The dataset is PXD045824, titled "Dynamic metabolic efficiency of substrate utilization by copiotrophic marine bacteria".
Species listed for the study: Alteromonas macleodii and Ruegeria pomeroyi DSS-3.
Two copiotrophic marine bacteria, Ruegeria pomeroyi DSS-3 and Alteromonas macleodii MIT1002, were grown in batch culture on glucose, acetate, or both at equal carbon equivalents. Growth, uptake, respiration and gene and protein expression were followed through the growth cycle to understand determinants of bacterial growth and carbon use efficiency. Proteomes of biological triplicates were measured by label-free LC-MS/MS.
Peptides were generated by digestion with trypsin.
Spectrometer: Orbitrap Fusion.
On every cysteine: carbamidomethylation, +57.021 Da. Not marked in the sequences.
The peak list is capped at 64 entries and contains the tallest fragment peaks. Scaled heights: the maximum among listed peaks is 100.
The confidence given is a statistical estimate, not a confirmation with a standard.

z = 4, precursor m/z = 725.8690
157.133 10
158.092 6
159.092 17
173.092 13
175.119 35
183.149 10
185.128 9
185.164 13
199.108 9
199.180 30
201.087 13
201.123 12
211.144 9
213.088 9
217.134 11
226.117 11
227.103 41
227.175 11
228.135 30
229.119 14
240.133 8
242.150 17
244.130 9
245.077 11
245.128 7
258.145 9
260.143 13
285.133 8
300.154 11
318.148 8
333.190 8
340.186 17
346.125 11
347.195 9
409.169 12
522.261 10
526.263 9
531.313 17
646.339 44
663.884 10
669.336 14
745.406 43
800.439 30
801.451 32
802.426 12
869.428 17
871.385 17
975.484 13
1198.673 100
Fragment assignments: 347.195 = y3 +AEK | 531.313 = y5 +LA | 646.339 = y6 +D | 745.406 = y7 +V | 1198.673 = y12 | 663.884 = y13^2 +K | 800.439 = y16^2 +AAM | 201.087 = b2 +EA | 258.145 = y2-H2O | 409.169 = b4-H2O | 522.261 = b5-H2O | 173.092 = a2 | 226.117 = GSV-H2O internal | 242.150 = VAA internal | 244.130 = GSV internal | 300.154 = DLA internal | 340.186 = PEL internal | 346.125 = TED internal | 526.263 = PELW internal | 159.092 = immonium W
Proposed sequence: EAPELWTEDMVAAMKPGSVIVDLAAEK [90%]
PTMs: none
Molecular formula: C128H206N30O42S2
Monoisotopic mass: 2899.4347 Da
Explained intensity: 49%
Cleavages seen: 8 of 26
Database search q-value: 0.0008
Protein's organism: Ruegeria pomeroyi
Neutral mass: 2899.447 Da
Residues the ladder does not order: E1-A2, P3-V11, A12-M14, P16-I20, L23-A24, A25-K27